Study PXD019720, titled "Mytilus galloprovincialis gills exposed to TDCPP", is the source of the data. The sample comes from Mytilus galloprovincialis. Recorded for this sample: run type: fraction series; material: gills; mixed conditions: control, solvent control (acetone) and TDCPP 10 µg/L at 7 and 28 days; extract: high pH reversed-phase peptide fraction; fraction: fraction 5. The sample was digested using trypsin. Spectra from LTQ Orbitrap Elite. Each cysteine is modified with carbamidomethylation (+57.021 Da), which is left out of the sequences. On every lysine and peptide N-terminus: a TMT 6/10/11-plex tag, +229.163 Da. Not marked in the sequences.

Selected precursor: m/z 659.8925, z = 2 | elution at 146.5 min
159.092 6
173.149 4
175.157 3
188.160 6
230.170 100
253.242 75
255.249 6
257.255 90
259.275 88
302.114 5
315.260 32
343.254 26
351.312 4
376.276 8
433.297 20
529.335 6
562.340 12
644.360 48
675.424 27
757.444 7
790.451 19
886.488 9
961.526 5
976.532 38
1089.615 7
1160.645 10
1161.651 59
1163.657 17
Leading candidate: IWDEIGK
Assignment confidence: 35%
Precursor neutral mass: 1317.770 Da
Fragment matches: 376.276 = y1, 433.297 = y2, 675.424 = y4, 790.451 = y5, 976.532 = y6, 343.254 = b1, 529.335 = b2, 644.360 = b3, 886.488 = b5, 315.260 = a1, 159.092 = immonium W, 230.170 = intact tag